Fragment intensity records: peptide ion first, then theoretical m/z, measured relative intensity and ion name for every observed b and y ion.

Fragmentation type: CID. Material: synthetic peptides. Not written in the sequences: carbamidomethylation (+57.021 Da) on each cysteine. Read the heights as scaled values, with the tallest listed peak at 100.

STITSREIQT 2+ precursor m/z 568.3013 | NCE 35
(189.087,3.0%) (b2)
(248.124,19.7%) (y2)
(302.171,3.0%) (b3)
(361.208,4.5%) (y3)
(403.219,9.1%) (b4)
(444.743,10.6%) (b8^2)
(474.261,16.7%) (y8^2)
(508.772,100.0%) (b9^2)
(524.785,3.0%) (y9^2)
(646.352,10.6%) (y5)
(733.384,13.6%) (y6)
(775.394,15.1%) (b7)
(834.432,22.7%) (y7)
(888.479,84.9%) (b8)
(947.516,9.1%) (y8)
(1016.537,7.6%) (b9)

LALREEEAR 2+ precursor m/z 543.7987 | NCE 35
(175.119,16.0%) (y1)
(185.128,2.0%) (b2)
(246.156,65.0%) (y2)
(375.199,11.0%) (y3)
(395.196,3.0%) (y6^2)
(451.738,19.0%) (y7^2)
(454.314,6.0%) (b4)
(456.743,1.0%) (b8^2)
(487.257,3.0%) (y8^2)
(504.241,10.0%) (y4)
(583.356,7.0%) (b5)
(633.284,12.0%) (y5)
(712.399,20.0%) (b6)
(789.385,26.0%) (y6)
(841.441,100.0%) (b7)
(902.469,16.0%) (y7)
(912.479,14.0%) (b8)

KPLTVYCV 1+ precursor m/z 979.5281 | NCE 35
(278.117,2.0%) (y2)
(339.239,11.0%) (b3)
(440.287,12.0%) (b4)
(441.180,14.0%) (y3)
(539.355,68.0%) (b5)
(540.249,4.0%) (y4)
(641.296,11.0%) (y5)
(702.419,95.0%) (b6)
(754.380,13.0%) (y6)
(851.433,39.0%) (y7)
(862.449,100.0%) (b7)

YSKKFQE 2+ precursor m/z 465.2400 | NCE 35
(148.060,7.0%) (y1)
(251.103,22.0%) (b2)
(276.119,13.0%) (y2)
(327.684,2.0%) (b5^2)
(340.192,19.0%) (y5^2)
(379.198,4.0%) (b3)
(383.708,100.0%) (y6^2)
(391.713,15.0%) (b6^2)
(423.187,6.0%) (y3)
(507.293,7.0%) (b4)
(551.282,29.0%) (y4)
(654.361,10.0%) (b5)
(679.377,56.0%) (y5)
(766.409,30.0%) (y6)
(782.420,14.0%) (b6)

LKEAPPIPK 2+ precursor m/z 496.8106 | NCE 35
(242.186,23.0%) (b2)
(244.166,15.0%) (y2)
(357.250,5.0%) (y3)
(371.229,12.0%) (b3)
(423.758,1.0%) (b8^2)
(440.269,14.0%) (y8^2)
(442.266,11.0%) (b4)
(454.302,1.0%) (y4)
(551.355,28.0%) (y5)
(622.392,25.0%) (y6)
(749.456,29.0%) (b7)
(751.435,100.0%) (y7)

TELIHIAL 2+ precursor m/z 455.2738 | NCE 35
(132.102,5.0%) (y1)
(203.139,34.0%) (y2)
(231.098,58.0%) (b2)
(316.223,4.0%) (y3)
(340.229,3.0%) (y6^2)
(344.182,20.0%) (b3)
(354.208,9.0%) (b6^2)
(389.727,50.0%) (b7^2)
(566.366,26.0%) (y5)
(594.325,9.0%) (b5)
(679.450,100.0%) (y6)
(707.409,15.0%) (b6)
(778.446,41.0%) (b7)
(808.493,2.0%) (y7)

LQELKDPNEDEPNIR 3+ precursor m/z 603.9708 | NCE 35
(242.150,20.0%) (b2)
(250.153,2.5%) (y4^2)
(371.193,6.2%) (b3)
(372.188,2.5%) (y6^2)
(469.751,2.5%) (b8^2)
(484.277,3.8%) (b4)
(499.299,23.8%) (y4)
(542.257,13.7%) (y9^2)
(591.786,3.8%) (b10^2)
(628.341,8.8%) (y5)
(656.307,11.2%) (b11^2)
(663.818,13.7%) (y11^2)
(720.360,17.5%) (y12^2)
(727.398,5.0%) (b6)
(743.368,13.7%) (y6)
(784.881,100.0%) (y13^2)
(848.910,3.8%) (y14^2)
(872.411,3.8%) (y7)
(938.494,1.2%) (b8)
(1083.506,2.5%) (y9)

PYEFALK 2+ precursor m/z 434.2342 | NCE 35
(147.113,10.0%) (y1)
(260.197,6.0%) (y2)
(261.123,26.0%) (b2)
(331.234,4.0%) (y3)
(385.708,2.0%) (y6^2)
(390.166,15.0%) (b3)
(478.302,21.0%) (y4)
(537.234,6.0%) (b4)
(607.345,100.0%) (y5)
(608.271,45.0%) (b5)
(721.356,10.0%) (b6)
(770.408,69.0%) (y6)

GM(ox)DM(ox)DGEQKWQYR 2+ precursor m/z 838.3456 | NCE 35
(320.091,4.8%) (b3)
(338.182,9.5%) (y2)
(466.241,23.8%) (y3)
(467.126,9.5%) (b4)
(512.689,4.8%) (b9^2)
(519.262,4.8%) (y7^2)
(547.773,14.3%) (y8^2)
(582.153,19.0%) (b5)
(605.286,9.5%) (y9^2)
(652.320,52.4%) (y4)
(669.758,4.8%) (b11^2)
(678.804,47.6%) (y10^2)
(736.317,19.0%) (y11^2)
(751.290,19.0%) (b12^2)
(768.217,9.5%) (b7)
(780.415,33.3%) (y5)
(809.835,9.5%) (y12^2)
(896.276,4.8%) (b8)
(908.474,14.3%) (y6)
(1037.516,4.8%) (y7)
(1094.538,100.0%) (y8)
(1210.450,9.5%) (b10)

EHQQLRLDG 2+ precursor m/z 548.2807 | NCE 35
(191.066,1.6%) (y2)
(267.109,30.6%) (b2)
(304.150,9.7%) (y3)
(395.167,14.5%) (b3)
(396.709,8.1%) (b6^2)
(415.230,8.1%) (y7^2)
(453.251,24.2%) (b7^2)
(460.251,64.5%) (y4)
(483.759,56.4%) (y8^2)
(510.765,66.1%) (b8^2)
(523.226,9.7%) (b4)
(573.336,43.6%) (y5)
(636.310,11.3%) (b5)
(701.394,53.2%) (y6)
(792.411,9.7%) (b6)
(829.453,100.0%) (y7)

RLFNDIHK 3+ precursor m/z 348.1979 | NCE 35
(135.600,6.7%) (b2^2)
(147.113,13.3%) (y1)
(199.132,51.1%) (y3^2)
(256.645,8.9%) (y4^2)
(266.156,33.3%) (b4^2)
(270.192,100.0%) (b2)
(284.172,33.3%) (y2)
(313.666,8.9%) (y5^2)
(323.669,4.4%) (b5^2)
(397.256,17.8%) (y3)
(417.261,42.2%) (b3)
(443.743,2.2%) (y7^2)
(448.741,46.7%) (b7^2)
(512.283,26.7%) (y4)
(531.304,17.8%) (b4)
(626.326,8.9%) (y5)
(646.331,40.0%) (b5)
(759.415,4.4%) (b6)

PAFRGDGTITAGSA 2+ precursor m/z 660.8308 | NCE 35
(234.108,4.3%) (y3)
(305.146,5.7%) (y4)
(401.696,5.7%) (b8^2)
(406.193,18.6%) (y5)
(458.238,10.0%) (b9^2)
(472.267,12.9%) (b4)
(503.252,1.4%) (y11^2)
(508.762,17.1%) (b10^2)
(519.277,7.1%) (y6)
(529.288,7.1%) (b5)
(544.280,37.1%) (b11^2)
(572.791,45.7%) (b12^2)
(576.786,5.7%) (y12^2)
(612.304,7.1%) (y13^2)
(616.307,100.0%) (b13^2)
(620.325,4.3%) (y7)
(644.315,28.6%) (b6)
(677.346,2.9%) (y8)
(701.337,5.7%) (b7)
(792.373,1.4%) (y9)
(802.384,15.7%) (b8)
(849.395,2.9%) (y10)
(915.468,71.4%) (b9)
(1005.496,2.9%) (y11)
(1016.516,31.4%) (b10)
(1087.553,21.4%) (b11)
(1144.575,10.0%) (b12)
(1152.564,7.1%) (y12)

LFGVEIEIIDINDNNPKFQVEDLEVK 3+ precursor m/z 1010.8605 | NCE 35
(318.181,2.0%) (b3)
(375.224,2.0%) (y3)
(416.227,1.0%) (y7^2)
(417.250,4.0%) (b4)
(480.256,1.0%) (y8^2)
(488.308,6.0%) (y4)
(546.292,8.0%) (b5)
(553.790,2.0%) (y9^2)
(603.335,4.0%) (y5)
(617.838,2.0%) (y10^2)
(659.376,10.0%) (b6)
(666.364,7.0%) (y11^2)
(723.385,4.0%) (y12^2)
(732.377,5.0%) (y6)
(780.407,17.0%) (y13^2)
(788.419,12.0%) (b7)
(831.446,6.0%) (y7)
(837.920,11.0%) (y14^2)
(894.942,38.0%) (y15^2)
(901.503,20.0%) (b8)
(951.484,29.0%) (y16^2)
(959.504,6.0%) (y8)
(963.004,5.0%) (b17^2)
(1036.539,3.0%) (b18^2)
(1065.539,85.0%) (y18^2)
(1106.573,8.0%) (y9)
(1122.081,64.0%) (y19^2)
(1129.614,11.0%) (b10)
(1150.102,2.0%) (b20^2)
(1186.603,100.0%) (y20^2)
(1214.623,2.0%) (b21^2)
(1234.668,5.0%) (y10)
(1242.698,40.0%) (b11)
(1272.137,4.0%) (b22^2)
(1307.666,80.0%) (y22^2)
(1328.679,1.0%) (b23^2)
(1331.721,8.0%) (y11)
(1356.741,6.0%) (b12)
(1385.711,50.0%) (y24^2)
(1393.200,2.0%) (b24^2)
(1442.734,2.0%) (b25^2)
(1445.763,2.0%) (y12)
(1459.245,1.0%) (y25^2)
(1559.806,3.0%) (y13)
(1699.854,2.0%) (b15)

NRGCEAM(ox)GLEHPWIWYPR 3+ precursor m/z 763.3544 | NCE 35
(272.172,3.1%) (y2)
(435.235,6.2%) (y3)
(509.269,25.0%) (y7^2)
(567.737,3.1%) (b10^2)
(577.798,12.5%) (y8^2)
(617.246,12.5%) (b5)
(621.314,21.9%) (y4)
(636.266,50.0%) (b11^2)
(642.320,6.2%) (y9^2)
(684.793,6.2%) (b12^2)
(688.283,9.4%) (b6)
(698.862,12.5%) (y10^2)
(727.372,25.0%) (y11^2)
(734.398,43.8%) (y5)
(777.832,6.2%) (b13^2)
(834.375,12.5%) (b14^2)
(835.319,6.2%) (b7)
(836.409,6.2%) (y13^2)
(892.340,9.4%) (b8)
(920.478,18.8%) (y6)
(927.414,12.5%) (b15^2)
(1005.424,9.4%) (b9)
(1008.946,9.4%) (b16^2)
(1009.456,12.5%) (y16^2)
(1017.531,100.0%) (y7)
(1057.472,3.1%) (b17^2)
(1087.507,6.2%) (y17^2)
(1134.467,31.2%) (b10)
(1154.589,9.4%) (y8)
(1271.526,12.5%) (b11)
(1283.632,3.1%) (y9)